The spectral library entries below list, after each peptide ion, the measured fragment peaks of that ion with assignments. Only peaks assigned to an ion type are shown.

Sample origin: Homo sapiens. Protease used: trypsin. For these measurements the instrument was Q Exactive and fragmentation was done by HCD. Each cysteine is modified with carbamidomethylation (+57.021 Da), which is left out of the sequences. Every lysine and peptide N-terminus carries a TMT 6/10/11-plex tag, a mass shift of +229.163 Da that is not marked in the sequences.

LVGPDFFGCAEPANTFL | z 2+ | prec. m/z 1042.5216
[120.081,462] [immonium F]
[133.043,48] [immonium C(cam)]
[230.170,563] [whole tag]
[270.108,34] [int. GPD]
[279.170,141] [y2]
[283.140,418] [int. PAN]
[315.259,173] [a1]
[343.254,468] [b1]
[362.206,28] [y3-H2O]
[363.168,39] [int. NTF]
[384.187,218] [int. PANT]
[414.328,73] [a2]
[417.176,45] [int. GPDF]
[442.322,662] [b2]
[499.344,322] [b3]
[564.242,33] [int. PDFFG]
[645.325,40] [y6-NH3]
[662.349,71] [y6]
[711.424,1000] [b5]
[830.491,103] [a6]
[858.492,623] [b6]
[977.565,133] [a7]
[1005.557,200] [b7]
[1062.580,215] [b8]
[1194.613,175] [a9]
[1222.612,313] [b9]
[1265.648,98] [a10]
[1293.649,206] [b10]
[1394.695,172] [a11]
[1422.686,432] [b11]
Match confidence: near certain

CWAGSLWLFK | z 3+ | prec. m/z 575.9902
[120.081,74] [immonium F]
[159.092,836] [immonium W]
[173.129,13] [int. SL-CO]
[201.124,14] [int. SL]
[230.170,322] [whole tag]
[272.176,76] [int. LW-CO]
[300.170,17] [int. LW]
[362.206,25] [a1]
[376.276,507] [y1]
[390.201,193] [b1]
[523.345,1000] [y2]
[548.285,32] [a2]
[636.428,383] [y3]
[647.318,151] [b3]
[704.339,296] [b4]
[763.377,175] [a5]
[773.360,322] [b5-H2O]
[791.372,647] [b5]
[822.511,93] [y4]
[876.464,126] [a6]
[886.445,152] [b6-H2O]
[904.455,278] [b6]
[1090.541,31] [b7]
Match confidence: near certain

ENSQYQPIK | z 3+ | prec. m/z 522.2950
[136.076,808] [immonium Y]
[230.170,358] [whole tag]
[292.129,57] [int. QY]
[293.710,68] [y3^2]
[331.217,60] [a1]
[359.213,156] [b1]
[359.248,17] [y1-NH3]
[376.276,703] [y1]
[445.261,28] [a2]
[473.256,238] [b2]
[489.359,267] [y2]
[516.297,62] [prec-H2O^3]
[532.293,123] [a3]
[542.278,120] [b3-H2O]
[560.288,305] [b3]
[568.401,10] [y3-H2O]
[586.412,1000] [y3]
[660.352,268] [a4]
[670.335,78] [b4-H2O]
[688.346,771] [b4]
[697.444,143] [y4-NH3]
[823.414,81] [a5]
[851.410,135] [b5]
[979.468,35] [b6]
Match confidence: near certain

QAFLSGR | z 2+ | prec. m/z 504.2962
[120.081,258] [immonium F]
[145.061,29] [int. SG]
[158.092,396] [y1-NH3]
[175.119,546] [y1]
[191.118,46] [int. AF-CO]
[215.114,188] [y2-NH3]
[219.113,114] [int. AF]
[230.170,1000] [whole tag]
[232.140,64] [y2]
[301.162,37] [y3-H2O]
[302.146,324] [y3-NH3]
[319.173,58] [y3]
[330.234,296] [a1]
[332.197,48] [int. AFL]
[358.229,534] [b1]
[401.271,181] [a2]
[415.231,60] [y4-NH3]
[429.266,644] [b2]
[432.257,48] [y4]
[495.289,112] [prec-H2O^2]
[495.784,139] [prec-NH3^2]
[548.340,254] [a3]
[576.334,989] [b3]
[579.324,193] [y5]
[650.363,435] [y6]
[661.424,112] [a4]
[689.418,314] [b4]
[748.455,34] [a5]
[758.445,44] [b5-H2O]
[776.450,235] [b5]
Match confidence: near certain

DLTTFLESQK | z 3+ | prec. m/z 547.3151
[120.081,903] [immonium F]
[198.088,20] [int. SQ-H2O]
[199.072,67] [int. ES-H2O]
[215.139,83] [int. LT]
[216.098,44] [int. SQ]
[217.082,13] [int. ES]
[221.129,11] [int. TF-CO]
[230.170,402] [whole tag]
[233.165,74] [int. FL-CO]
[243.134,63] [int. LE]
[244.157,60] [y2-NH3^2]
[249.124,11] [int. TF]
[261.160,14] [int. FL]
[287.673,34] [y3-NH3^2]
[345.198,272] [b1]
[359.249,32] [y1-NH3]
[376.276,922] [y1]
[430.286,83] [a2]
[458.281,288] [b2]
[486.326,21] [y2-H2O]
[487.308,313] [y2-NH3]
[504.335,317] [y2]
[531.335,72] [a3]
[559.330,423] [b3]
[573.359,27] [y3-H2O]
[574.341,38] [y3-NH3]
[591.367,760] [y3]
[632.382,157] [a4]
[642.367,807] [b4-H2O]
[660.377,1000] [b4]
[702.398,204] [y4-H2O]
[703.390,48] [y4-NH3]
[720.409,322] [y4]
[779.452,337] [a5]
[789.436,241] [b5-H2O]
[807.446,693] [b5]
[815.486,22] [y5-H2O]
[833.498,82] [y5]
[892.534,39] [a6]
[920.529,119] [b6]
[1049.570,14] [b7]
Match confidence: near certain